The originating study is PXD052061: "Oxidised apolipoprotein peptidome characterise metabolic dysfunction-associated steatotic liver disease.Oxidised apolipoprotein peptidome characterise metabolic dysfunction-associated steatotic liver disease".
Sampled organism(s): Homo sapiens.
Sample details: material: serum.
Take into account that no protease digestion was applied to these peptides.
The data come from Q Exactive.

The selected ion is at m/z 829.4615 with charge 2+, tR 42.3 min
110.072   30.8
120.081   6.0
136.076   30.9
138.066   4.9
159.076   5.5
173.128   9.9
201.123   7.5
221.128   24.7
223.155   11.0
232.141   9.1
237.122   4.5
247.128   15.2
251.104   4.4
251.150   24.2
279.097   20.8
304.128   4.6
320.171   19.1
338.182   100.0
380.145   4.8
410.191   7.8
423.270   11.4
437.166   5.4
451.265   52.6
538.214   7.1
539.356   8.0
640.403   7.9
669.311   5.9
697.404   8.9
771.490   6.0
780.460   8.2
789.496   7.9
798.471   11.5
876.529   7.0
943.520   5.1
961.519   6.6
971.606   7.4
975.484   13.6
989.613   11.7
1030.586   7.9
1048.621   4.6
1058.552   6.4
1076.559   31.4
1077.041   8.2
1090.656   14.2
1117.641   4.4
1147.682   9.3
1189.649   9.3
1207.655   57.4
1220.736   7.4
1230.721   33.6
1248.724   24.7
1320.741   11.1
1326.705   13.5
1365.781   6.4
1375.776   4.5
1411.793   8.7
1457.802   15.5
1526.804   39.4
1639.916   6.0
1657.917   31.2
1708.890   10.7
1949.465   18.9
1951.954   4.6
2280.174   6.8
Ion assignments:
247.13: y2 +DL
410.19: y3 +Y
669.31: y6 +TGT
1207.66: y11
1320.74: y12 +L
1457.80: y13 +H
201.12: b2 +SL
338.18: b3 +H
451.27: b4 +L
789.50: b7 +PKL
876.53: b8 +S
989.61: b9 +I
1090.66: b10 +T
1147.68: b11 +G
1248.72: b12 +T
1411.79: b13 +Y
1189.65: y11-H2O
320.17: b3-H2O
771.49: b7-H2O
971.61: b9-H2O
1230.72: b12-H2O
173.13: a2
423.27: a4
1220.74: a12
1657.92: precursor
159.08: int. TG
223.16: int. LH-CO
251.10: int. YD-CO
251.15: int. LH
279.10: int. YD
380.15: int. TYD
437.17: int. GTYD
539.36: int. PKLSI
640.40: int. PKLSIT
110.07: imm. H
136.08: imm. Y
Sequences that fit:
* SLHLPKLSITGTYDL [99%]
Mods: none; Monoisotopic mass: 1656.9087 Da; Precursor mass error: -0.1 ppm; Explained intensity: 69%; Backbone bonds with an ion: 10 of 14; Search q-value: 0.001; Source protein: Alpha-1-antitrypsin (SERPINA1, P01009); Protein's organism: Homo sapiens; Stretches of unproven order: S1-L2, P5-L7, D14-L15